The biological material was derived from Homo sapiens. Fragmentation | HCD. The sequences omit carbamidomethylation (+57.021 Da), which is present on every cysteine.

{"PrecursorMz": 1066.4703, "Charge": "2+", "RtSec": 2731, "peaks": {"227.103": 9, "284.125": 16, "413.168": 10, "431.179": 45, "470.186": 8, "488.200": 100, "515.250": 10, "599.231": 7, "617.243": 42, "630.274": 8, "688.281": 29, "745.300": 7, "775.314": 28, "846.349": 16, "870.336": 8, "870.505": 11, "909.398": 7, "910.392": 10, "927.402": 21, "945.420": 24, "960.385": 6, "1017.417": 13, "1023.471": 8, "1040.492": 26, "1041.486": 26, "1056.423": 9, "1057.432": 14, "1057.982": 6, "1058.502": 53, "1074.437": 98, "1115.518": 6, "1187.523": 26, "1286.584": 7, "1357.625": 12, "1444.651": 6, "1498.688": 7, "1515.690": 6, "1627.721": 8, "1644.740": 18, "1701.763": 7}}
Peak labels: [(431.18, "y4"), (488.20, "y5 +G"), (617.24, "y6 +E"), (688.28, "y7 +A"), (775.31, "y8 +S"), (846.35, "y9 +A"), (960.39, "y10 +N"), (1017.42, "y11 +G"), (1074.44, "y12 +G"), (1187.52, "y13 +I"), (515.25, "b5"), (630.27, "b6 +D"), (745.30, "b7 +D"), (945.42, "b9 +SL"), (1058.50, "b10 +I"), (1115.52, "b11 +G"), (1286.58, "b13 +GN"), (1357.63, "b14 +A"), (1444.65, "b15 +S"), (1515.69, "b16 +A"), (1644.74, "b17 +E"), (1701.76, "b18 +G"), (413.17, "y4-H2O"), (470.19, "y5-H2O"), (599.23, "y6-H2O"), (1056.42, "y12-H2O"), (927.40, "b9-H2O"), (1040.49, "b10-H2O"), (1041.49, "b10-NH3"), (1627.72, "b17-NH3"), (227.10, "internal PE"), (284.13, "internal EGP")]
Possible sequences:
1) TEGNIDDSLIGGNASAEGPEGE - 99%
Mods: none
Formula: C85H134N24O40
Precursor mass error: +3.3 ppm
Intensity explained: 91%
Cleavages seen: 13 of 21
Protein's organism: Homo sapiens
Neutral mass: 2130.926 Da